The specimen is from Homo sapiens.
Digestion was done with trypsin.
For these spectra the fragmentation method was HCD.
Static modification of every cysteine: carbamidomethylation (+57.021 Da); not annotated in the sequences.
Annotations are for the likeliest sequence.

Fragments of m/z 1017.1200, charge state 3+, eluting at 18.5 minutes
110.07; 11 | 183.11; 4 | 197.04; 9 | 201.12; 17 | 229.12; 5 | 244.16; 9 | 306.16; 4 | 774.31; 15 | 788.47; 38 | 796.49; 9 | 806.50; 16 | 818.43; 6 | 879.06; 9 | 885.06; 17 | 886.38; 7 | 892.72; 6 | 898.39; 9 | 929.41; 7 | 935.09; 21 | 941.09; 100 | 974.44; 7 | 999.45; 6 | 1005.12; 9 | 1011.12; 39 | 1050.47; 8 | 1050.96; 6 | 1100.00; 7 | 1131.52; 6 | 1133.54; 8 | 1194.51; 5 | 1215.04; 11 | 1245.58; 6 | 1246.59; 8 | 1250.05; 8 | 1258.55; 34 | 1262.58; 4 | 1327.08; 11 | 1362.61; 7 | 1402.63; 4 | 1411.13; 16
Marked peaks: 818.43 = y7 | 1133.54 = y10 | 1262.58 = y11 | 886.38 = y15²⁺ | 1100.00 = y19²⁺ | 1215.04 = y21²⁺ | 1258.55 = y22²⁺ | 1327.08 = y23²⁺ | 1362.61 = y24²⁺ | 1411.13 = y25²⁺ | 941.09 = y25³⁺ | 229.12 = b2 | 1250.05 = y22-NH3²⁺ | 1402.63 = y25-NH3²⁺ | 201.12 = a2 | 1011.12 = precursor-H2O³⁺ | 306.16 = internal PAH | 110.07 = immonium H
Sequence: EVPAHSTEVGRDHNEEEGEETGLRDEK
Certainty: strong
Monoisotopic mass: 3048.3657 Da
Precursor error: -9.0 ppm
Bond coverage: 10 of 26
From protein: Leucine-rich repeat flightless-interacting protein 1 (LRRFIP1, Q32MZ4)
Position in protein: 486-512
Organism: Homo sapiens
Measured neutral mass: 3048.338 Da
Order not fixed by the main ion series: E1-V2, T7-E8, V9-D12, H13-E16, G18-E20, T21-K27